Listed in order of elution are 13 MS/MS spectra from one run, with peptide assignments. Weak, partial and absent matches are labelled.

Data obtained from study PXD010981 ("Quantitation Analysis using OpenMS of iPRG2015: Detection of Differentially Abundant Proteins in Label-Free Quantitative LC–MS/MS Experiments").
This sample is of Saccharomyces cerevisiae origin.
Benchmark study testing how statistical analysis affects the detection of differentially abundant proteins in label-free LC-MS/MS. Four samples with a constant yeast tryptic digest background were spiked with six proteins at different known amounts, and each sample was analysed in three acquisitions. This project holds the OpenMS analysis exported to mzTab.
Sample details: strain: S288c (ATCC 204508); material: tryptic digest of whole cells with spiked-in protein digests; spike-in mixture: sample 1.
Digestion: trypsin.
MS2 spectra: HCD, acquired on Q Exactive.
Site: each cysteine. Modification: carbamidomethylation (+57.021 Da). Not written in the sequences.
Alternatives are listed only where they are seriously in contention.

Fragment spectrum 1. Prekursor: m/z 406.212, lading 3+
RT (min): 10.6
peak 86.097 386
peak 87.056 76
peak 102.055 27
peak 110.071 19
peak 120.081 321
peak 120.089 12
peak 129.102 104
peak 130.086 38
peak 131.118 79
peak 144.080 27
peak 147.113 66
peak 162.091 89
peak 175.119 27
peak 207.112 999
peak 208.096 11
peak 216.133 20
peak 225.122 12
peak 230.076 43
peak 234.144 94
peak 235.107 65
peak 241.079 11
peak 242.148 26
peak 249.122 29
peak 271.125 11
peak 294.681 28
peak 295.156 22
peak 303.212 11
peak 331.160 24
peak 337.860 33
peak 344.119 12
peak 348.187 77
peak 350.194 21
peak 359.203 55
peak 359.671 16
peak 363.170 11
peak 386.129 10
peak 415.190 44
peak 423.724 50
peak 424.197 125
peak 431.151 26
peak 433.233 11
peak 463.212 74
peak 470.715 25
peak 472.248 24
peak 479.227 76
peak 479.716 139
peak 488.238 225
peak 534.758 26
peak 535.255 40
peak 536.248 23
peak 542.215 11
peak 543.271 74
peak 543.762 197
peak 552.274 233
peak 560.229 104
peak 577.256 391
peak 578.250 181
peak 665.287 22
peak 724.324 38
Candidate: LQEEERERK
Est. probability: 0.95
Explained intensity: 32%
What each peak is: 86.097 = immonium L/I | 102.055 = immonium E | 129.102 = y1-H2O | 130.086 = y1-NH3 | 147.113 = y1 | 225.122 = b2-NH3 | 242.148 = b2 | 294.681 = y4²⁺ | 303.212 = y2 | 350.194 = y5-H2O²⁺ | 359.203 = y5²⁺ | 415.190 = int(EER) | 423.724 = y6²⁺ | 488.238 = y7²⁺ | 543.271 = y8-H2O²⁺ | 543.762 = y8-NH3²⁺ | 552.274 = y8²⁺

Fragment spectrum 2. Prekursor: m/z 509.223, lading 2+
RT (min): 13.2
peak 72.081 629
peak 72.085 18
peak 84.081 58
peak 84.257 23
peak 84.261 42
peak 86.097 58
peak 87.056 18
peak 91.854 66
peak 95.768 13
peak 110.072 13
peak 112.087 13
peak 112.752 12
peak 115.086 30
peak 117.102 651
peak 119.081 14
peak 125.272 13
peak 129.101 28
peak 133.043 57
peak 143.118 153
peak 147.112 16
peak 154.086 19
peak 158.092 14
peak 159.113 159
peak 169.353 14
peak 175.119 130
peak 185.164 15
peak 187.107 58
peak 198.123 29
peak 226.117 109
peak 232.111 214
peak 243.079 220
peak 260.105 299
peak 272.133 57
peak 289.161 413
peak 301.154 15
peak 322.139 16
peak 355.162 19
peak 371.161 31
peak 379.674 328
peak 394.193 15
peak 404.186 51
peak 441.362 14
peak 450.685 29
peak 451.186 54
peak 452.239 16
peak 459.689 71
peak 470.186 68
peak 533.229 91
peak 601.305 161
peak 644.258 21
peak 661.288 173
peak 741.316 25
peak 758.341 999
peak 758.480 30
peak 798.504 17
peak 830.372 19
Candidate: VCPQEDNR
Est. probability: 0.99
Explained intensity: 66%
What each peak is: 72.081 = immonium V | 87.056 = immonium N | 112.087 = immonium R-NH3 | 133.043 = immonium C(cam) | 158.092 = y1-NH3 | 175.119 = y1 | 198.123 = int(PQ-CO) | 226.117 = int(PQ) | 232.111 = a2 | 260.105 = b2 | 272.133 = y2-NH3 | 289.161 = y2 | 322.139 = y5-H2O²⁺ | 355.162 = int(PQE) | 371.161 = y6-NH3²⁺ | 379.674 = y6²⁺ | 404.186 = y3 | 450.685 = y7-H2O²⁺ | 459.689 = y7²⁺ | 470.186 = int(PQED) | 533.229 = y4 | 644.258 = y5-NH3 | 661.288 = y5 | 741.316 = y6-NH3 | 758.341 = y6

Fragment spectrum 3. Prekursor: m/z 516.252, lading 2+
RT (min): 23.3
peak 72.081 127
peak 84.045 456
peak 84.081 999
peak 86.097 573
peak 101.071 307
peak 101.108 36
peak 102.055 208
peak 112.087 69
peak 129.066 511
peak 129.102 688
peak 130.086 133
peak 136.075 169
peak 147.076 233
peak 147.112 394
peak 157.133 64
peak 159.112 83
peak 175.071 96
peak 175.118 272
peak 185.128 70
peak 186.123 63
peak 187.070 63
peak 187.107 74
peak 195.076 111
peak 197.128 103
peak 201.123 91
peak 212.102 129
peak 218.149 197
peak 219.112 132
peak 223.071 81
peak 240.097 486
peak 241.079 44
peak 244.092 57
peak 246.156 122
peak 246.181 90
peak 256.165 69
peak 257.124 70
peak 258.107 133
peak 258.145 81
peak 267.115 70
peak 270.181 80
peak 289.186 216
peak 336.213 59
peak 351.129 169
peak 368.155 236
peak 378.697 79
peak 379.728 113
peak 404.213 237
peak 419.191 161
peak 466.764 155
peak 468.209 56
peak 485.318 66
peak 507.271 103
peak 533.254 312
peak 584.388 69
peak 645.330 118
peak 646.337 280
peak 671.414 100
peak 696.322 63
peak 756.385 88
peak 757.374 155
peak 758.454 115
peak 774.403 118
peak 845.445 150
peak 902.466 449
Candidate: EQQLEDAAK
Est. probability: 0.99
Explained intensity: 56%
What each peak is: 84.045 = immonium E-H2O | 84.081 = immonium K-NH3 | 86.097 = immonium L/I | 101.071 = immonium Q | 101.108 = immonium K | 102.055 = a1 | 129.102 = y1-H2O | 130.086 = y1-NH3 | 147.112 = y1 | 201.123 = y2-NH3 | 218.149 = y2 | 240.097 = b2-H2O | 241.079 = b2-NH3 | 258.107 = b2 | 289.186 = y3 | 368.155 = b3-H2O | 378.697 = y7-H2O²⁺ | 404.213 = y4 | 533.254 = y5 | 646.337 = y6 | 756.385 = y7-H2O | 757.374 = y7-NH3 | 774.403 = y7

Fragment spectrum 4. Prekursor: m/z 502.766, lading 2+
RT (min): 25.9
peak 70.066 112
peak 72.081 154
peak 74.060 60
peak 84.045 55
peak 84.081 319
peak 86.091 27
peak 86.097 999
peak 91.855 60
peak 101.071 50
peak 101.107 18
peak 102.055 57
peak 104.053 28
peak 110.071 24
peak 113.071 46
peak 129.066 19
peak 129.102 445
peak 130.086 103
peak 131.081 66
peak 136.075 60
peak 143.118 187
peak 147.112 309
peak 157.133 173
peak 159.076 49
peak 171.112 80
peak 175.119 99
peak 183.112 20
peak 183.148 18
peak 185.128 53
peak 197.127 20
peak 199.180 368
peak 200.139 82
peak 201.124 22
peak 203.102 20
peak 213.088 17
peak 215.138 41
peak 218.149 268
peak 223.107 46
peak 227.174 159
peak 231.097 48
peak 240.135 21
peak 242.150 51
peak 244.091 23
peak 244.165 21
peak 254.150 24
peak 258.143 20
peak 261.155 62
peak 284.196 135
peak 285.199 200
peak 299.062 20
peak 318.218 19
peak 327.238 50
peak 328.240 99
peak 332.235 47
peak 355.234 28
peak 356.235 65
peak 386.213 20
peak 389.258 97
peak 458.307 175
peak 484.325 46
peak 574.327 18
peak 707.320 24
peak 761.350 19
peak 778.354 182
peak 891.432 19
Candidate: LLASTEENK
Est. probability: 0.99
Explained intensity: 51%
What each peak is: 74.060 = immonium T | 84.045 = immonium E-H2O | 84.081 = immonium K-NH3 | 86.097 = immonium L/I | 101.107 = immonium K | 102.055 = immonium E | 129.102 = y1-H2O | 130.086 = y1-NH3 | 147.112 = y1 | 199.180 = a2 | 227.174 = b2 | 261.155 = y2 | 707.320 = y6 | 778.354 = y7 | 891.432 = y8

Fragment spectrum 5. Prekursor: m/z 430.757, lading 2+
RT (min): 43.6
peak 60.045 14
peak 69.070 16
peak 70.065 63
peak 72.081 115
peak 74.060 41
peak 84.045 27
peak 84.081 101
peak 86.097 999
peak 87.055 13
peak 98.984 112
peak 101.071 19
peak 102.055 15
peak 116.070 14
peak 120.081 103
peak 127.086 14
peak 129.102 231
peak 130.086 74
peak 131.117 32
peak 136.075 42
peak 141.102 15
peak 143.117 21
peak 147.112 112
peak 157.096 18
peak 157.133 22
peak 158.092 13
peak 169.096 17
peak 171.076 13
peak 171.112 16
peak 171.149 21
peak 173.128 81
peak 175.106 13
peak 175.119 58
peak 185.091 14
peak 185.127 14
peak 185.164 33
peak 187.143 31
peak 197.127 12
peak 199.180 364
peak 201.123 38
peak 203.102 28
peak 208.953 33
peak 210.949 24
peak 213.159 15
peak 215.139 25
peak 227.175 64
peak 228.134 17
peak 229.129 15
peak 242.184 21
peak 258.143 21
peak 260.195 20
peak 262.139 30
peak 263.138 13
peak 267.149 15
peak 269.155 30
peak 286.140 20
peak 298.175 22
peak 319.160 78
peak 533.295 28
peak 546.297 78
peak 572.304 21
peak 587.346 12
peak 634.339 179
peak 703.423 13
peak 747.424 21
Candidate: LITTIGDK
Est. probability: 0.85
Explained intensity: 66%
What each peak is: 74.060 = immonium T | 84.081 = immonium K-NH3 | 86.097 = immonium L/I | 129.102 = y1-H2O | 130.086 = y1-NH3 | 143.117 = int(IG-CO) | 147.112 = y1 | 171.112 = int(IG) | 175.106 = int(TT-CO) | 185.091 = int(TT-H2O) | 187.143 = int(IT-CO) | 197.127 = int(IT-H2O) | 199.180 = a2 | 203.102 = int(TT) | 215.139 = int(IT) | 227.175 = b2 | 258.143 = y5-H2O²⁺ | 262.139 = y2 | 267.149 = y5²⁺ | 286.140 = int(IGD) | 319.160 = y3 | 533.295 = y5 | 634.339 = y6 | 747.424 = y7

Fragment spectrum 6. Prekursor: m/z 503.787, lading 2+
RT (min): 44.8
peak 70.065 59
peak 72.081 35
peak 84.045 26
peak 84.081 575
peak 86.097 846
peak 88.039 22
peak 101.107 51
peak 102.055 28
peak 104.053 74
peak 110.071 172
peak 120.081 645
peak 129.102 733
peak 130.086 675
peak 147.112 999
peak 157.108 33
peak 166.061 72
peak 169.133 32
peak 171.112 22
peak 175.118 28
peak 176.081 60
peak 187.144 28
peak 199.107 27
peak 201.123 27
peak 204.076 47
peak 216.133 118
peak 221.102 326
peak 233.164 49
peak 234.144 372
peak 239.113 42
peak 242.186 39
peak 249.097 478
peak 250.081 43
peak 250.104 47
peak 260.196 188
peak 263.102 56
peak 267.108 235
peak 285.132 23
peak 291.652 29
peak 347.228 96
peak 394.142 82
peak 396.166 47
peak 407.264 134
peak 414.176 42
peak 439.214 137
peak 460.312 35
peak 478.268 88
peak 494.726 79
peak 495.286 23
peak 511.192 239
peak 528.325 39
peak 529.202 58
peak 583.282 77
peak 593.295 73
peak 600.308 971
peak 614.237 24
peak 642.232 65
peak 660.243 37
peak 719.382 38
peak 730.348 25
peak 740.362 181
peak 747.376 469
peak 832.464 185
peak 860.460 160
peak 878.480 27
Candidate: RVAGTDFLK
Est. probability: 0.90
Explained intensity: 65%
What each peak is: 72.081 = immonium V | 84.081 = immonium K-NH3 | 86.097 = immonium L/I | 88.039 = immonium D | 101.107 = immonium K | 120.081 = immonium F | 129.102 = y1-H2O | 130.086 = y1-NH3 | 147.112 = y1 | 171.112 = int(VA) | 242.186 = y2-H2O | 260.196 = y2 | 263.102 = int(DF) | 291.652 = b6-H2O²⁺ | 407.264 = y3 | 583.282 = b6-NH3 | 600.308 = b6 | 719.382 = a7 | 730.348 = b7-NH3 | 747.376 = b7 | 832.464 = a8 | 860.460 = b8
Probable second peptide in the scan: EHFDMLSK [z=2] - 234.144 = y2 | 267.108 = b2 | 347.228 = y3 | 414.176 = b3 | 478.268 = y4 | 529.202 = b4 | 593.295 = y5 | 660.243 = b5 | 740.362 = y6

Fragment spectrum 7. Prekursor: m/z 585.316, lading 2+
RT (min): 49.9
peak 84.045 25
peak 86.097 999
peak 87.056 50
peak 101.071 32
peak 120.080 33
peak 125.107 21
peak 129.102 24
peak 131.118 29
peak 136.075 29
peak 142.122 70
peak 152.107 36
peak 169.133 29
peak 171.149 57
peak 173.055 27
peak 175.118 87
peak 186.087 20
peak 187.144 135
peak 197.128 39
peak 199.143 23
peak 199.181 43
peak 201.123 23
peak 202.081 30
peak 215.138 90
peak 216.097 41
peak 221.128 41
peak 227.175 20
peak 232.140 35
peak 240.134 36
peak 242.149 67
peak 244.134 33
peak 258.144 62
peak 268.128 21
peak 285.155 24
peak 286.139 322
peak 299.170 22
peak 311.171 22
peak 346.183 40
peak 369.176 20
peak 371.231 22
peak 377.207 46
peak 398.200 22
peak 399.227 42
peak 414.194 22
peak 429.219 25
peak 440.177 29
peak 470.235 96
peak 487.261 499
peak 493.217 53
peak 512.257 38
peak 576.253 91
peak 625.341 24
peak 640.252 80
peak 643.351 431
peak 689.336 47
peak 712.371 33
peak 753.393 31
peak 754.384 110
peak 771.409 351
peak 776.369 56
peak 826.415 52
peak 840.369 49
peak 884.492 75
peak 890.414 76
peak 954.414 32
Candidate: GDIIQGVPSQR
Est. probability: 0.99
Explained intensity: 69%
What each peak is: 84.045 = immonium Q-NH3 | 86.097 = immonium L/I | 101.071 = immonium Q | 169.133 = int(VP-CO) | 173.055 = b2 | 175.118 = y1 | 186.087 = int(QG) | 197.128 = int(VP) | 199.181 = int(II-CO) | 216.097 = int(SQ) | 227.175 = int(II) | 242.149 = int(IQ) | 258.144 = a3 | 268.128 = b3-H2O | 285.155 = y5-NH3²⁺ | 286.139 = b3 | 299.170 = int(IQG) | 377.207 = y7-H2O²⁺ | 399.227 = b4 | 470.235 = y4-NH3 | 487.261 = y4 | 625.341 = y6-H2O | 643.351 = y6 | 753.393 = y7-H2O | 754.384 = y7-NH3 | 771.409 = y7 | 884.492 = y8

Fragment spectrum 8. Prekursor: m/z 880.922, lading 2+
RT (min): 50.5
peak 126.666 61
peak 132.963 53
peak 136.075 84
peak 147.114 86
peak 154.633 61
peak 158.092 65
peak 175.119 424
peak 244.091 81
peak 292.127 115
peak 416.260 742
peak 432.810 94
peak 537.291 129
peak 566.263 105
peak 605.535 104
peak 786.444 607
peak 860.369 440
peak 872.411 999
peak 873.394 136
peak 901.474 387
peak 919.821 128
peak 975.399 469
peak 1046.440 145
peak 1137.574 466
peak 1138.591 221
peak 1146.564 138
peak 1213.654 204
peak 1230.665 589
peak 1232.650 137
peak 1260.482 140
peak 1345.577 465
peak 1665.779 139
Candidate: RGATTEEDDALADQLR
Est. probability: 0.90
Explained intensity: 60%
What each peak is: 158.092 = y1-NH3 | 175.119 = y1 | 244.091 = int(DQ) | 416.260 = y3 | 786.444 = y7 | 860.369 = b8 | 872.411 = precursor-NH3²⁺ | 901.474 = y8 | 975.399 = b9 | 1046.440 = b10 | 1345.577 = b13

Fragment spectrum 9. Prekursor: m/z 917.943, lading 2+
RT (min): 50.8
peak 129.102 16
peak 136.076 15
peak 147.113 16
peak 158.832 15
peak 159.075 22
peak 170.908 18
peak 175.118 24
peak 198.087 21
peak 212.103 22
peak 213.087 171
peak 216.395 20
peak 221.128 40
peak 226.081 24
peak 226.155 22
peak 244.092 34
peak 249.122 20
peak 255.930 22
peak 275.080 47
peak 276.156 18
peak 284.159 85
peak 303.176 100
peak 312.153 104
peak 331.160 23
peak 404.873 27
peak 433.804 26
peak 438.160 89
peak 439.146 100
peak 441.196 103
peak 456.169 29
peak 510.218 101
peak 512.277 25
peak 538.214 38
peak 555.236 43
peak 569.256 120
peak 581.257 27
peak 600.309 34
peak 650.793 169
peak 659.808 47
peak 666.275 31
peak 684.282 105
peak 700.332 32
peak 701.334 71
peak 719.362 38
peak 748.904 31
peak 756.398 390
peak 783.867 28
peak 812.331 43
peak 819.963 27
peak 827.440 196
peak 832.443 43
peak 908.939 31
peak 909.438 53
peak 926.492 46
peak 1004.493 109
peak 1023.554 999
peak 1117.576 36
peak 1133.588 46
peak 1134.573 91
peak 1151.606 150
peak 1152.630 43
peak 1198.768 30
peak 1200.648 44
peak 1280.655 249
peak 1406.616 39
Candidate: QDPDVEQPVAPQVEQR
Est. probability: 0.90
Explained intensity: 70%
What each peak is: 175.118 = y1 | 213.087 = int(DP) | 226.081 = b2-H2O | 244.092 = b2 | 303.176 = y2 | 312.153 = int(PDV) | 438.160 = b4-H2O | 439.146 = b4-NH3 | 441.196 = int(PDVE) | 456.169 = b4 | 512.277 = y9²⁺ | 538.214 = b5-NH3 | 555.236 = b5 | 569.256 = int(PDVEQ) | 666.275 = b6-H2O | 684.282 = b6 | 756.398 = y6 | 812.331 = b7 | 827.440 = y7 | 908.939 = precursor-H2O²⁺ | 909.438 = precursor-NH3²⁺ | 926.492 = y8 | 1023.554 = y9 | 1133.588 = y10-H2O | 1134.573 = y10-NH3 | 1151.606 = y10 | 1280.655 = y11

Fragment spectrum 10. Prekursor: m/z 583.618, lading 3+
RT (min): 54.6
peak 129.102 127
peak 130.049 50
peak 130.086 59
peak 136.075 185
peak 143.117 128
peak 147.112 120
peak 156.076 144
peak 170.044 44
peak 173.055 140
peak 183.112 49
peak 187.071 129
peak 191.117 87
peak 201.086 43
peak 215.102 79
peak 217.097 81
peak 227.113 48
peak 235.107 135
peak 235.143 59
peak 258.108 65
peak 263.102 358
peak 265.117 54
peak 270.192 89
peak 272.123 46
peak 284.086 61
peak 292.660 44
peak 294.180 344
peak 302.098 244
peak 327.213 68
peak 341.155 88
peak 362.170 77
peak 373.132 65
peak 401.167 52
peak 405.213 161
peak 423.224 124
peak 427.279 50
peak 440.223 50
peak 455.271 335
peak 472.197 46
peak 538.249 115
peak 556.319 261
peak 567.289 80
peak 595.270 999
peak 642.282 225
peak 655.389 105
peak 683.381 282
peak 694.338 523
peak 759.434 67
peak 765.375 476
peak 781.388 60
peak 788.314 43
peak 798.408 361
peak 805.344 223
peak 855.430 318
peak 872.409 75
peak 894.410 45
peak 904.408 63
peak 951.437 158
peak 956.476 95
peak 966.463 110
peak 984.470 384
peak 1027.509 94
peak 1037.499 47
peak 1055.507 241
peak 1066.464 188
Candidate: RIGQEVDGEAVGDEFK
Est. probability: 0.99
Explained intensity: 73%
What each peak is: 129.102 = y1-H2O | 130.086 = y1-NH3 | 147.112 = y1 | 173.055 = int(DG) | 187.071 = int(GE) | 201.086 = int(EA) | 215.102 = int(VD) | 258.108 = int(QE) | 270.192 = b2 | 272.123 = int(VDG) | 284.086 = int(DGE-H2O) | 292.660 = b5²⁺ | 294.180 = y2 | 302.098 = int(DGE) | 327.213 = b3 | 373.132 = int(DGEA) | 401.167 = int(EVDG) | 405.213 = y3-H2O | 423.224 = y3 | 427.279 = a4 | 455.271 = b4 | 538.249 = y4 | 567.289 = b5-NH3 | 595.270 = y5 | 655.389 = a6 | 683.381 = b6 | 694.338 = y6 | 765.375 = y7 | 781.388 = b7-NH3 | 798.408 = b7 | 855.430 = b8 | 894.410 = y8 | 951.437 = y9 | 956.476 = a9 | 966.463 = b9-H2O | 984.470 = b9 | 1027.509 = a10 | 1037.499 = b10-H2O | 1055.507 = b10 | 1066.464 = y10

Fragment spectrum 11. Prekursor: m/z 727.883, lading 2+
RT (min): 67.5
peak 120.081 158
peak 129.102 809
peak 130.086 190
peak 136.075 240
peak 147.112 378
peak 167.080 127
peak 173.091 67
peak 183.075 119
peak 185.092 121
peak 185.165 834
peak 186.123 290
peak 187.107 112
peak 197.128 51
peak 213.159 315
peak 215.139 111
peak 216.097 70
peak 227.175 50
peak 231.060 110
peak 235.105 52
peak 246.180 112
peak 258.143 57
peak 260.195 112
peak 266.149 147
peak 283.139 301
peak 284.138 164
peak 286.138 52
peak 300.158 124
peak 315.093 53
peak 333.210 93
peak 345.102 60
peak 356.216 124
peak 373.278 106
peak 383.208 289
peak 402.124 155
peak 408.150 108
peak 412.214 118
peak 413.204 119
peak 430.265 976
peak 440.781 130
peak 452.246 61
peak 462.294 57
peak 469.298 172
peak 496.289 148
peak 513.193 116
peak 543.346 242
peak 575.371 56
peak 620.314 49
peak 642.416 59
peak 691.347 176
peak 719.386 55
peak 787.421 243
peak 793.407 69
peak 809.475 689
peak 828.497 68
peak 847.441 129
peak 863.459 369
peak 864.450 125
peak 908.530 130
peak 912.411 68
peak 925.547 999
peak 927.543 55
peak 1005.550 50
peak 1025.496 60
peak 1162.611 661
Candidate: DDNGKPWVLPSVK
Est. probability: 0.99
Explained intensity: 40%
What each peak is: 129.102 = y1-H2O | 130.086 = y1-NH3 | 147.112 = y1 | 231.060 = b2 | 246.180 = y2 | 333.210 = y3 | 345.102 = b3 | 383.208 = int(PWV) | 402.124 = b4 | 430.265 = y4 | 496.289 = int(PWVL) | 513.193 = b5-NH3 | 543.346 = y5 | 642.416 = y6 | 828.497 = y7 | 908.530 = y8-NH3 | 912.411 = b8 | 925.547 = y8 | 1025.496 = b9

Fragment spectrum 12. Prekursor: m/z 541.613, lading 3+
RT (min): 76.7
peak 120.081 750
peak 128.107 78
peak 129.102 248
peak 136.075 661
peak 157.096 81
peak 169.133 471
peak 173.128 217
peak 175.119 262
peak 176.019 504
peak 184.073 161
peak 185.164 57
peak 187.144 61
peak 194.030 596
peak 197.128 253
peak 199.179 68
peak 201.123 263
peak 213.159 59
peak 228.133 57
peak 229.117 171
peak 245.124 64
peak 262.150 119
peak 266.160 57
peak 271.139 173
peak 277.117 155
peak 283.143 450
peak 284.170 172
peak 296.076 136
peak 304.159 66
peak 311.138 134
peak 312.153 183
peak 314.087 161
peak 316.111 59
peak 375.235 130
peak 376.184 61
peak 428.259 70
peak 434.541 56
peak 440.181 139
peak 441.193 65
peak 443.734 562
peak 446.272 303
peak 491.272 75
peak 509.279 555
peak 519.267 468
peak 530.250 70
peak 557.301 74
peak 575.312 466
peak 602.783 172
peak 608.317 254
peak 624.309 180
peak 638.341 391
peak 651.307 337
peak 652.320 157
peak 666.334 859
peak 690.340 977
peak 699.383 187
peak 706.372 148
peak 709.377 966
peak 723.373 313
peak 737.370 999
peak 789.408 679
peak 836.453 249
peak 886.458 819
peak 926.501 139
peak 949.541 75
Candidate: RFGSGFAPLDEALSR
Est. probability: 0.98
Explained intensity: 19%
What each peak is: 120.081 = immonium F | 175.119 = y1 | 245.124 = y2-NH3 | 262.150 = y2 | 375.235 = y3 | 428.259 = y4-H2O | 446.272 = y4 | 557.301 = y5-H2O | 575.312 = y5 | 652.320 = b6 | 690.340 = y6

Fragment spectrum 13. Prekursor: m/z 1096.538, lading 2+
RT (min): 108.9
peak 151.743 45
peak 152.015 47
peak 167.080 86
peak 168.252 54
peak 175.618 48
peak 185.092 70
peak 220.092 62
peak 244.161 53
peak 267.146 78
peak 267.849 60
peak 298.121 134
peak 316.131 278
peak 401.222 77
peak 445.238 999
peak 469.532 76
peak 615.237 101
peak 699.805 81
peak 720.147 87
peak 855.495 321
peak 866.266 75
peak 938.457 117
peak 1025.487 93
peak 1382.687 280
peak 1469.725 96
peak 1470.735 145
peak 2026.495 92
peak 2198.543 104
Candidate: FFPSMISPDWEPSIIPSNK
Est. probability: 0.60
What each peak is: 167.080 = int(PS-H2O) | 185.092 = int(PS) | 267.146 = a2 | 298.121 = int(WE-H2O) | 316.131 = int(WE) | 445.238 = y4 | 855.495 = y8 | 1382.687 = y12 | 1469.725 = y13 | 1470.735 = y13 isotope